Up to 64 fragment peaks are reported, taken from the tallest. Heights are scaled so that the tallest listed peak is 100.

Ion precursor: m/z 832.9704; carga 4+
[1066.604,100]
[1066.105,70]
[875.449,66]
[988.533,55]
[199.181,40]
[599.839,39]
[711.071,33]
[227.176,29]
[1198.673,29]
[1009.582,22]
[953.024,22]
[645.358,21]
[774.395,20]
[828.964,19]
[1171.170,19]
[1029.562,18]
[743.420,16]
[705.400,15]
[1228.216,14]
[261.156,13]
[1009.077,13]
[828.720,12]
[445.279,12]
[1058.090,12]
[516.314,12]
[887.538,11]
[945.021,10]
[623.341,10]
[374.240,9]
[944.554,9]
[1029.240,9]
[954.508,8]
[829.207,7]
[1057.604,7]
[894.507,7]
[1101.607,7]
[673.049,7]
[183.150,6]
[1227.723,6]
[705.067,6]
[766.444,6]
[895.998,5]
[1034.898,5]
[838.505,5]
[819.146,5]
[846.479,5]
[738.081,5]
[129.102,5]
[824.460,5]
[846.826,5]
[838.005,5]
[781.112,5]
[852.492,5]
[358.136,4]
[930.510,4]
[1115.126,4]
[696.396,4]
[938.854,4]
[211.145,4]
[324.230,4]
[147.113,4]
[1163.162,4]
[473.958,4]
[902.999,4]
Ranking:
* IITTTNLHPVKIVMLVNENPLLTEEAALNK	near certain
Modified residues: none | Elemental formula: C149H254N38O45S | Matched intensity: 81% | Species: Homo sapiens | Residues whose order the peaks leave open: T3-H8, P9-L15
Fragment annotation: 129.10 (y1-H2O+), 147.11 (y1+), 183.15 (internal PL-CO), 199.18 (a2+), 211.15 (internal PL), 227.18 (b2+), 261.16 (y2+), 324.23 (internal PLL), 358.14 (internal NEN), 374.24 (y3+), 445.28 (y4+), 516.31 (y5+), 599.84 (y11++), 645.36 (y6+), 673.05 (b18+++), 711.07 (b19+++), 743.42 (b20+++), 774.40 (y7+), 781.11 (b21+++), 828.72 (prec-NH3++++), 828.96 (prec-NH3++++ iso1), 829.21 (prec-NH3++++ iso2), 838.01 (b15++), 838.51 (b15++ iso1), 852.49 (b23+++), 875.45 (y8+), 887.54 (b16++), 894.51 (b8+), 944.55 (b17++), 988.53 (y9+), 1009.08 (b18++), 1009.58 (b18++ iso1), 1034.90 (y28+++), 1066.11 (b19++), 1066.60 (b19++ iso1), 1101.61 (y10+), 1171.17 (b21++), 1198.67 (y11+), 1227.72 (b22++), 1228.22 (b22++ iso1)

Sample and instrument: The specimen is from Homo sapiens. The enzyme used for digestion was trypsin. Fragmentation mode: HCD.